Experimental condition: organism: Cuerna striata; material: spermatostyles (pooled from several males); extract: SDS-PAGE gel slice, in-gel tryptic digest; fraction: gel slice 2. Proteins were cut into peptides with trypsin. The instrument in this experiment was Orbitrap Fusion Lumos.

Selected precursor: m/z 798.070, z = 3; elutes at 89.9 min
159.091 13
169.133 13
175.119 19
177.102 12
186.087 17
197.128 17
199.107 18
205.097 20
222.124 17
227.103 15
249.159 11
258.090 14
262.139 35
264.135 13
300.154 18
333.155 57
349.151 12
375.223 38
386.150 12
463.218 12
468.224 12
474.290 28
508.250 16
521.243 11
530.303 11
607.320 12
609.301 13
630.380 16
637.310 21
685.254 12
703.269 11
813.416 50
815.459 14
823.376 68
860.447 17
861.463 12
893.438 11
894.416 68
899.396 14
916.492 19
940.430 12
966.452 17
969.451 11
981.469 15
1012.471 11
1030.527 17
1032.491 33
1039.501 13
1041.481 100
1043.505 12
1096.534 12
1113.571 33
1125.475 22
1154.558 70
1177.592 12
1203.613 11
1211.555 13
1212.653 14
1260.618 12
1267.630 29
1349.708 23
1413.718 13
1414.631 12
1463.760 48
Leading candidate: FGQYIDALAHVM(+15.99)NTGQGVVLDK - confident
PTMs: oxidation on M12 | Theoretical neutral mass: 2391.1893 Da | Explained intensity: 26% | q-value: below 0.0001 | Source protein: NADH dehydrogenase [ubiquinone] 1 alpha subcomplex subunit 10, mitochondrial (g.27395, A0A1B6FVR3) | Location: 169-190
Annotation: a_2 at 177.102, b_2 at 205.097, y_2 at 262.139, internal IDA at 300.154, b_3 at 333.155, internal GQY at 349.151, y_3 at 375.223, internal YIDA at 463.218, y_4 at 474.290, b_5 at 609.301, y_6 at 630.380, y_8 at 815.459, y_19++ at 1030.527, y_11 at 1177.592, y_12-CH4SO at 1212.653, y_13-CH4SO at 1349.708, y_13 at 1413.718